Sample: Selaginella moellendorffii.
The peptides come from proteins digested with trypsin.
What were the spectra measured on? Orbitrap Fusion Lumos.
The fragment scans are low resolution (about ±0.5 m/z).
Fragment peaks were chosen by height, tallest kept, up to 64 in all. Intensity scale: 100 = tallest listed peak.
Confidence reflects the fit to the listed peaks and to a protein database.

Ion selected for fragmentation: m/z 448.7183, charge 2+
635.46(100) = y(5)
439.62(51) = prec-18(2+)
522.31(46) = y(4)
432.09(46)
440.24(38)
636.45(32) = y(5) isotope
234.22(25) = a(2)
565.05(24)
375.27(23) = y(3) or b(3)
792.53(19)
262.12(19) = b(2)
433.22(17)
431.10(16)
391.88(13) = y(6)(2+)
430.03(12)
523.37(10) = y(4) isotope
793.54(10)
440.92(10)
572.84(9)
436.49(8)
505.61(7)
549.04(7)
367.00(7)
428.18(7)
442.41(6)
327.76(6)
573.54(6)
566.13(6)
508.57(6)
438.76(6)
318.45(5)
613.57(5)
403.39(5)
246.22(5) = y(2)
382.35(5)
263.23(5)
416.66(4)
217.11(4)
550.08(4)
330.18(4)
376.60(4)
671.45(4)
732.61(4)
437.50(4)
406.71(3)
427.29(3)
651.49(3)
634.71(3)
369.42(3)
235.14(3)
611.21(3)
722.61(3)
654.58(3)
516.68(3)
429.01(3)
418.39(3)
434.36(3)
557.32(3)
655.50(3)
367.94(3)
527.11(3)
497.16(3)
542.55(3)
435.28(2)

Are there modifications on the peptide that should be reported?
Yes. What should be reported: oxidation on M4.

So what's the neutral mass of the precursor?
895.422 Da [(m/z − 1.00728) × 2].

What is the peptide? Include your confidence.
1. NFLM(+15.99)EAR | 99%

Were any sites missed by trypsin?
None were missed.